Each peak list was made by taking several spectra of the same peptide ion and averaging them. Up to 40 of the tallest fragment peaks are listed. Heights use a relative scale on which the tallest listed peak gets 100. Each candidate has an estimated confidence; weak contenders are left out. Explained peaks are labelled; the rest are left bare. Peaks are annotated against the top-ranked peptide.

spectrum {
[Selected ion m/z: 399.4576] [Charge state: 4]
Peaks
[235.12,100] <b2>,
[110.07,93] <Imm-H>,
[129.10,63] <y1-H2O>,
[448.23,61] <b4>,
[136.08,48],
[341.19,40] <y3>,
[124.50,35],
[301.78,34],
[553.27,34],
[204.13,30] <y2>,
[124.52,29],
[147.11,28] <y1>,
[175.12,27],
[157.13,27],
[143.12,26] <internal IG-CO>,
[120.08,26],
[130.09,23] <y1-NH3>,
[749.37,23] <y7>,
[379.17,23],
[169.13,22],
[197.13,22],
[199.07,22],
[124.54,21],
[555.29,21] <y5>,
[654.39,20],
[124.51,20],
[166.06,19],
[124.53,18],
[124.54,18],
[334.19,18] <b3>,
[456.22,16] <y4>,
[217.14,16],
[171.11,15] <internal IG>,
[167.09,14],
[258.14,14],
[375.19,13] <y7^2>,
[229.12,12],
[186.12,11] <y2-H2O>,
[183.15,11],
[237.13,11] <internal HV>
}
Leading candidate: PHVNVGT[+27.9949]IGHVDHGK
How sure: firm
PTMs: formylation on T7; Order not shown by the fragments: P1-H2, V5-I8, G9-H10

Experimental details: Sampled organism(s): Escherichia coli. Ions fragmented via HCD.